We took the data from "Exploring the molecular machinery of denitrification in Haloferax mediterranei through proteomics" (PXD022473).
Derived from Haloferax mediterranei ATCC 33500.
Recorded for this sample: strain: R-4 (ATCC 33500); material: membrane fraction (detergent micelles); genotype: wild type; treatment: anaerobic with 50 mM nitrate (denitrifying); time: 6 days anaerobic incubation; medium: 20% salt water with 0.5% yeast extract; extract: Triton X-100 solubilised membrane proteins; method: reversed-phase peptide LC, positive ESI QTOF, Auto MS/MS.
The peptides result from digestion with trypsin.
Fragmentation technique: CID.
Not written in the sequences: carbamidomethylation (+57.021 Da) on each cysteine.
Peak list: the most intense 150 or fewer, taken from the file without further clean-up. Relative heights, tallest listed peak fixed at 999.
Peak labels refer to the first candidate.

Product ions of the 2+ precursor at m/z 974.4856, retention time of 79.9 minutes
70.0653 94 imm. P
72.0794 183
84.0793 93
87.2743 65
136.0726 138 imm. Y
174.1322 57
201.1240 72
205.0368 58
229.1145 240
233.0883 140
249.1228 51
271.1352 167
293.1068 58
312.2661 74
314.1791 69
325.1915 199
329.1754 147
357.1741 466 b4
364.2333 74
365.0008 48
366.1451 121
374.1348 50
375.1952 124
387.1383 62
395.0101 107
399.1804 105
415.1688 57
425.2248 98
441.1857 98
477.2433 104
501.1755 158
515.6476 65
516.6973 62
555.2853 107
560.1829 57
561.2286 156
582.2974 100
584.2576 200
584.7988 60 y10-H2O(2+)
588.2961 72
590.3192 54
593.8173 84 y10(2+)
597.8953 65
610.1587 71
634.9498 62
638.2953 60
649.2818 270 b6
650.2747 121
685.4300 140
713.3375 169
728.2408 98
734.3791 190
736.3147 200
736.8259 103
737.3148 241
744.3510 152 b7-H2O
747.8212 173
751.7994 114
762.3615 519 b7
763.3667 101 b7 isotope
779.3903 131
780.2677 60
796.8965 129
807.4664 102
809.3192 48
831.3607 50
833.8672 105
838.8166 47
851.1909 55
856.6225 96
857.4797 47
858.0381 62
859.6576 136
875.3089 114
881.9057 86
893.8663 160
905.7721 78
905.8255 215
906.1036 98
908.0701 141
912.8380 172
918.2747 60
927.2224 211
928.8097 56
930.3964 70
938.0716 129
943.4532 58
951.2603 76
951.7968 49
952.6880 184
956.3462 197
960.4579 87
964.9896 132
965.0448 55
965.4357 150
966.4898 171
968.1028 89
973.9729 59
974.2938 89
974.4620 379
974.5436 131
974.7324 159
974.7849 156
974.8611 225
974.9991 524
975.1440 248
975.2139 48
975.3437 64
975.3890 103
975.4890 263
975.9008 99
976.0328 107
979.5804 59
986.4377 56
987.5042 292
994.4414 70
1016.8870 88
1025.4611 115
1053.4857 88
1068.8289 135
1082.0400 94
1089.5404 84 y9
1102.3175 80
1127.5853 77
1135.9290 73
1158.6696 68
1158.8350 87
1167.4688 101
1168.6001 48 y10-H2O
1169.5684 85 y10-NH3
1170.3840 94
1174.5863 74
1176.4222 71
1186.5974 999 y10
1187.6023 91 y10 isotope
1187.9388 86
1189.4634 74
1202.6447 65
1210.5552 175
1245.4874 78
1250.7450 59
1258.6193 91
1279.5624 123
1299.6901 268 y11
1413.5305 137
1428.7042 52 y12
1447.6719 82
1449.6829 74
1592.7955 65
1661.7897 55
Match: GDLAYEIPEDASDLK(+43.01)LR
Match confidence: 40%
Close rivals: -
Precursor neutral mass: 1946.957 Da